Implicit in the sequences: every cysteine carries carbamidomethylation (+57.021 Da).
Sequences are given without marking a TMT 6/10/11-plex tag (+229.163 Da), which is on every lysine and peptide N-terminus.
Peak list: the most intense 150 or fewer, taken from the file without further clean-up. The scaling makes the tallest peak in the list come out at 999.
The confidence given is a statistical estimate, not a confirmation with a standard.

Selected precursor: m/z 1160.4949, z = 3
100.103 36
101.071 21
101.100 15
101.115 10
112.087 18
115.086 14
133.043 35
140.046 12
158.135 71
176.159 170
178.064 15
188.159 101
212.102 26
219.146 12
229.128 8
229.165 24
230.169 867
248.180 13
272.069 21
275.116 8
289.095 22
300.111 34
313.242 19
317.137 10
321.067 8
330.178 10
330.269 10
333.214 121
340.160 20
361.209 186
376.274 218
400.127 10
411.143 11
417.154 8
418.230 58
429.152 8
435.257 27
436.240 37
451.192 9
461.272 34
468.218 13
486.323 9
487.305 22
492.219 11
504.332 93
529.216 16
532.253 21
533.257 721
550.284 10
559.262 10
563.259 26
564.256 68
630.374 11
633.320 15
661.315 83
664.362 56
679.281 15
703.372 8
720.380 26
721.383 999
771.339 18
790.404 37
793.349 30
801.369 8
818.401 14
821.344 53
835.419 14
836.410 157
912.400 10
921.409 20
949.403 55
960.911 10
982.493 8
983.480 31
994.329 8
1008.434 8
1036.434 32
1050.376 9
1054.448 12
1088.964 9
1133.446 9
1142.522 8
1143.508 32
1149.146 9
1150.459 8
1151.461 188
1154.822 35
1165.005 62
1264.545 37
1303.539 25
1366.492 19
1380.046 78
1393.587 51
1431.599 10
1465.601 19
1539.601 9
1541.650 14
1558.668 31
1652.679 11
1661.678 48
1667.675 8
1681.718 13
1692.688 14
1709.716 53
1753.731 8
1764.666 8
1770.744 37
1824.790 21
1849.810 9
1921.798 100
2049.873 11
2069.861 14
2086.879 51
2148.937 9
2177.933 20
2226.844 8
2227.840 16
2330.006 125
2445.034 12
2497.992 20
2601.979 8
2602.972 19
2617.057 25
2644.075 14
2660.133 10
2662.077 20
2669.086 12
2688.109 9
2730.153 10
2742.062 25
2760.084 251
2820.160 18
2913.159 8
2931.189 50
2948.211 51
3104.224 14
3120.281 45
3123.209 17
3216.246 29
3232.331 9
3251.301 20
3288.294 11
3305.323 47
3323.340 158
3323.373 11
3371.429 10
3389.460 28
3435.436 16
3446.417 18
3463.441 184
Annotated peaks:
m/z 376.274: y1 +K
m/z 504.332: y2 +Q
m/z 664.362: y3 +C
m/z 721.383: y4 +G
m/z 836.410: y5 +N(+0.98)
m/z 983.480: y6 +F
m/z 1143.508: y7 +C
m/z 1303.539: y8 +C
m/z 1431.599: y9 +Q
m/z 1770.744: y12 +PNQ
m/z 2086.879: y14 +CR
m/z 1165.005: y16 2+ +IE
m/z 361.209: b1 +M
m/z 418.230: b2 +G
m/z 533.257: b3 +D
m/z 661.315: b4 +Q
m/z 821.344: b5 +C
m/z 949.403: b6 +Q
m/z 1036.434: b7 +S
m/z 1151.461: b8 +D
m/z 1264.545: b9 +I
m/z 1393.587: b10 +E
m/z 1709.716: b12 +CR
m/z 960.911: b14 2+ +PN
m/z 1088.964: b16 2+ +QQ
m/z 2644.075: b19 +CCF
m/z 1380.046: b20 2+ +N(+0.98)
m/z 486.323: y2-H2O
m/z 487.305: y2-NH3
m/z 703.372: y4-H2O
m/z 1753.731: y12-NH3
m/z 2069.861: y14-NH3
m/z 1465.601: y21-NH3 2+
m/z 1133.446: b8-H2O
m/z 1692.688: b12-NH3
m/z 2742.062: b20-NH3
m/z 333.214: a1
m/z 633.320: a4
m/z 793.349: a5
m/z 921.409: a6
m/z 1008.434: a7
m/z 1681.718: a12
m/z 1154.822: parent-NH3 3+
m/z 212.102: int PN
m/z 289.095: int QC
m/z 317.137: int CR
m/z 321.067: int CC
m/z 340.160: int PNQ
m/z 417.154: int QCQ
m/z 468.218: int PNQQ
m/z 559.262: int IECR
m/z 101.071: immonium Q
m/z 112.087: immonium R-NH3
m/z 133.043: immonium C(cam)
m/z 230.169: tag ion
Proposed sequence: MGDQCQSDIECRPNQQCCFN(+0.98)GCQK (confidence 99%)
Molecular formula: C131[13C]8H221N41[15N]2O49S6 | Theoretical neutral mass: 3478.4657 Da | Precursor error: -0.8 ppm | Intensity explained: 64% | Bonds covered: 21 of 23 | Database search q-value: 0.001 | Stretches of unproven order: C11-R12, P13-N14

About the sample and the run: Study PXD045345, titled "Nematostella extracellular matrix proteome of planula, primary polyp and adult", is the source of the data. Taxonomy: Nematostella vectensis. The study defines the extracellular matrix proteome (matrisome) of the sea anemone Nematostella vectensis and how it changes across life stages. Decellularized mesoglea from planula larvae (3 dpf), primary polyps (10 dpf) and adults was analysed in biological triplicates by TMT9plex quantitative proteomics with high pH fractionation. Recorded for this sample: material: decellularized mesoglea (extracellular matrix). Digested with trypsin. Measurements were performed with Q Exactive as the instrument.